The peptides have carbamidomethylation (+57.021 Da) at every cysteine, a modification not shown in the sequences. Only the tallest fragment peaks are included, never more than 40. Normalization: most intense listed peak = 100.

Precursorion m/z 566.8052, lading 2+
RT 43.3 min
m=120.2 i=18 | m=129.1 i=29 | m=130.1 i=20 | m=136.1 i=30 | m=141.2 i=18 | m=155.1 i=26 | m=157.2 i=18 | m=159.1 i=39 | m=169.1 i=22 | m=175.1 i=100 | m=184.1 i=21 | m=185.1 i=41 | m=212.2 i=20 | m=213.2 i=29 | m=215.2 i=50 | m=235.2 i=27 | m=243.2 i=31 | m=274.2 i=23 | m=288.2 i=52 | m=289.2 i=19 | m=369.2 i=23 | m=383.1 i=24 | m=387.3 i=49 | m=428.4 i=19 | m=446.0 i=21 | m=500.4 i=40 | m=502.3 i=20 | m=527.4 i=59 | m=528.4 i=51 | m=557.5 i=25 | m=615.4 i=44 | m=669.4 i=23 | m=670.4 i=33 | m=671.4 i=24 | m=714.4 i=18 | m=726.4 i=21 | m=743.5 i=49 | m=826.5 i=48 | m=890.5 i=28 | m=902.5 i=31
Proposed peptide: LEM[+15.9949]QDILVR
Certainty: confident, 99%
Modified residues: oxidation on M3 | Elemental formula: C48H85N13O16S | Error: +0.0 ppm | Organism: Mycolicibacterium smegmatis | Measured neutral mass: 1131.596 Da | Residues the ladder does not order: L1-E2
Peak labels:
157.2	y1-H2O
175.1	y1
215.2	a2
243.2	b2
274.2	y2
369.2	y3-H2O
387.3	y3
446.0	y7++
500.4	y4
615.4	y5
726.4	y6-NH3
743.5	y6
890.5	y7

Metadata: The analysed material came from Mycolicibacterium smegmatis. Sample details: material: whole cells; medium: Middlebrook 7H9; time: mid-exponential phase (OD600 0.8); genotype: wild type. The protease here was trypsin. Tandem mass spectra were obtained on Orbitrap Fusion. Low-resolution MS/MS; allow 0.5 m/z on fragment masses.